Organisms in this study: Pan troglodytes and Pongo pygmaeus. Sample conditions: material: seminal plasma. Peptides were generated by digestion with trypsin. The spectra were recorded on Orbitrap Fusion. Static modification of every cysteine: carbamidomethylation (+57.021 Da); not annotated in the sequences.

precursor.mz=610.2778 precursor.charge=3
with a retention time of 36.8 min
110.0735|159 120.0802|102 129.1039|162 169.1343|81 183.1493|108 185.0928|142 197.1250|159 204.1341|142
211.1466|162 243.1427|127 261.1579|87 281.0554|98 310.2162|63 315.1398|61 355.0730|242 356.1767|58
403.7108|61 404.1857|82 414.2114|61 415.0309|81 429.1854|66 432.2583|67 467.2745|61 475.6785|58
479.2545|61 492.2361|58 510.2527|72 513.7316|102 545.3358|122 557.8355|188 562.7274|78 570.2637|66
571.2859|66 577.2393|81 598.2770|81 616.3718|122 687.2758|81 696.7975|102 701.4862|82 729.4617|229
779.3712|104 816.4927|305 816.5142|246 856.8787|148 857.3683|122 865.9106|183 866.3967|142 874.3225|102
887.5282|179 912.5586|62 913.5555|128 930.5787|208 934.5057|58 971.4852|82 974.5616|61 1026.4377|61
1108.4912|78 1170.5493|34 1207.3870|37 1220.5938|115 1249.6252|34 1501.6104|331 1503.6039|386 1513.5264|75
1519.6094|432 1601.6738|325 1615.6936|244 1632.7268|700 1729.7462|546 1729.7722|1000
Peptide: VPLQQNFQDNQFQGK with a calcium ion in place of two protons (+37.947 Da); the site is not settled, 90%
Protein match: Lipocalin 2 (LCN2, A0A2I3S0N6)
Species: Pan troglodytes
Precursor neutral mass: 1827.812 Da
Annotated peaks:
1729.7722  y14
1632.7268  y13
1519.6094  y12
1501.6104  y12-H2O
1615.6936  y13-NH3
129.1039  y1-H2O
197.1250  b2
856.8787  y14-NH3++
204.1341  y2
120.0802  imm F
874.3225  y7
169.1343  a2
687.2758  y11-H2O++
1108.4912  b9
310.2162  b3
479.2545  y4